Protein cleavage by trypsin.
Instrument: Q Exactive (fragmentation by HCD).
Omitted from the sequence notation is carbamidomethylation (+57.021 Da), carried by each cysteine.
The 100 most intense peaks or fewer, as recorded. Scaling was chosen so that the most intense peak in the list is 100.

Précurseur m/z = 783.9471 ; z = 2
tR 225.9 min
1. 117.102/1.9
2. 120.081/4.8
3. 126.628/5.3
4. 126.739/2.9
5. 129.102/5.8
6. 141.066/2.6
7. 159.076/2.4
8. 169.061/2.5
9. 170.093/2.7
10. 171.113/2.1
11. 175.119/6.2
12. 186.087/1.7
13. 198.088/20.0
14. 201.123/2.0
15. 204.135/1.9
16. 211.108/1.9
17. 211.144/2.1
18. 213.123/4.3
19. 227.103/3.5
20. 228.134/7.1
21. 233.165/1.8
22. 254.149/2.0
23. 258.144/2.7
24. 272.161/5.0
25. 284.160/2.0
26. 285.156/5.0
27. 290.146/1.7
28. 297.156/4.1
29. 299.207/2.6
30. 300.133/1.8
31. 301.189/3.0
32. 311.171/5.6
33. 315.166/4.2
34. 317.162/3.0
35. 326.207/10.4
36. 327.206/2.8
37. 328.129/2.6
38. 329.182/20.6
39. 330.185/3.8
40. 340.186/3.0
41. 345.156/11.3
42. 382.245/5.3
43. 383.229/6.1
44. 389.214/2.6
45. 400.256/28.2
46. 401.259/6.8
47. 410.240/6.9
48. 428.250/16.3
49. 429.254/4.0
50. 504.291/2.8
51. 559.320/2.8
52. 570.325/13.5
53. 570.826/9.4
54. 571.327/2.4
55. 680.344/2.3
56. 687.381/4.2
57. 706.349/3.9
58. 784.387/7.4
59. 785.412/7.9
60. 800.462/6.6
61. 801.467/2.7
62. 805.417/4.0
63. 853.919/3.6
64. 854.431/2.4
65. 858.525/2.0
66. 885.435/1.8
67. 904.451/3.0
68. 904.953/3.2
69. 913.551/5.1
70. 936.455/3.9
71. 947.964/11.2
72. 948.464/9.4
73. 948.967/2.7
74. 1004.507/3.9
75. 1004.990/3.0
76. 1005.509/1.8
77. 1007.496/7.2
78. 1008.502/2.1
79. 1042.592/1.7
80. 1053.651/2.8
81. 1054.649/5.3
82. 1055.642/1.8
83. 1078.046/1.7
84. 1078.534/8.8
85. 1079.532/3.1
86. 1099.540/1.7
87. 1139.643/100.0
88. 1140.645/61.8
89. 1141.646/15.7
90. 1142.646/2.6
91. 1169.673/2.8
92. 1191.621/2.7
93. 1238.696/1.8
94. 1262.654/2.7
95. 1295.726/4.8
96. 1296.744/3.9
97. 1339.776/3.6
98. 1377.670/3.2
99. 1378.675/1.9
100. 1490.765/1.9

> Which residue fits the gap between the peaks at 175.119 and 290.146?
The gap amounts to 115.027; the matching residue is aspartate (D) at residue mass 115.027.

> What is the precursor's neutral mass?
Neutral mass: 1565.880 Da; formula: (m/z − 1.00728) × 2.

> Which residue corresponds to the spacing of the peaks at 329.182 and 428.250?
Gap: 99.068 | Match: valine (V) | Residue mass: 99.068

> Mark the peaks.
- y10, 1139.643
- y10 M+1, 1140.645
- a5, 400.256
- b4, 329.182
- b5, 428.250
- y10 M+2, 1141.646
- y10++, 570.325
- y10++ M+1, 570.826
- GLG internal, 228.134
- b5-H2O, 410.240
- a5 M+1, 401.259
- y7, 800.462
- y1, 175.119
- b4-H2O, 311.171
- y8, 913.551
- b3, 272.161
- y12, 1295.726
- y6, 687.381
- b5 M+1, 429.254
- b4 M+1, 330.185
- PE internal, 227.103
- a4, 301.189
- PEI internal, 340.186
- GLGV internal, 327.206
- y5, 559.320
- y7 M+1, 801.467
- b2-H2O, 141.066
- y10 M+3, 1142.646
- y3, 389.214
- b2, 159.076
- y10++ M+2, 571.327
- GL internal, 171.113
- b3-H2O, 254.149
- y9, 1042.592
- y2, 290.146

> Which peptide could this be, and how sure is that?
#1 TGLGVPEILQAVVDR (confidence 0.99)

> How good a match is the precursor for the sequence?
Theory gives m/z 783.9461; the error is then +1.2 ppm.

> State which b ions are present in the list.
b2, b3, b4 and b5.

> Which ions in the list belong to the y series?
y1, y2, y3, y5, y6, y7, y8, y9, y10 and y12.